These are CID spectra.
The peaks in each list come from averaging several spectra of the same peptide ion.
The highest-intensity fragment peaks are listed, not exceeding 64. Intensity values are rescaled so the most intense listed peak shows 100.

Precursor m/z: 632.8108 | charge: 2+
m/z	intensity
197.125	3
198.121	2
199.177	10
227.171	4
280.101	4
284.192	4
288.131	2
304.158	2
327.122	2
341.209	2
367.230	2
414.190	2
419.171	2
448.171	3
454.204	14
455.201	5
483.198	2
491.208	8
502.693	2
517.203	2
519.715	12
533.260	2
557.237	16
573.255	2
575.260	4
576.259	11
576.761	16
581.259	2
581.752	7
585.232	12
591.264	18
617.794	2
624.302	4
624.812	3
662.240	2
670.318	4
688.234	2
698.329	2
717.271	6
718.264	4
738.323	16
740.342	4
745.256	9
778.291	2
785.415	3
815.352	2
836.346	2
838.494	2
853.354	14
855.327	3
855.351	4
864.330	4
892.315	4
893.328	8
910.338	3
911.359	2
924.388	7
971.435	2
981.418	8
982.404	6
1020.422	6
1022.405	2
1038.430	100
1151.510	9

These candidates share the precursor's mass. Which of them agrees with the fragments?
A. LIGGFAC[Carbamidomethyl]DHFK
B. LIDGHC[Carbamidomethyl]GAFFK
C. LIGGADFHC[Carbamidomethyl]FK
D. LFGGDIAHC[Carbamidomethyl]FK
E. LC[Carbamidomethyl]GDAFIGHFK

It is C, LIGGADFHC[Carbamidomethyl]FK.

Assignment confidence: almost certain, 99%
Ions assigned: 1038.430 y9 | 591.264 y4 | 738.323 y5 | 454.204 y3 | 853.354 y6 | 519.715 y9²⁺ | 576.259 y10²⁺ | 199.177 a2 | 1151.510 y10 | 981.418 y8 | 491.208 y8²⁺ | 924.388 y7 | 1020.422 y9-H2O | 455.201 y3 13C | 227.171 b2 | 284.192 b3 | 341.209 b4 | 971.435 b9 | 573.255 y4-H2O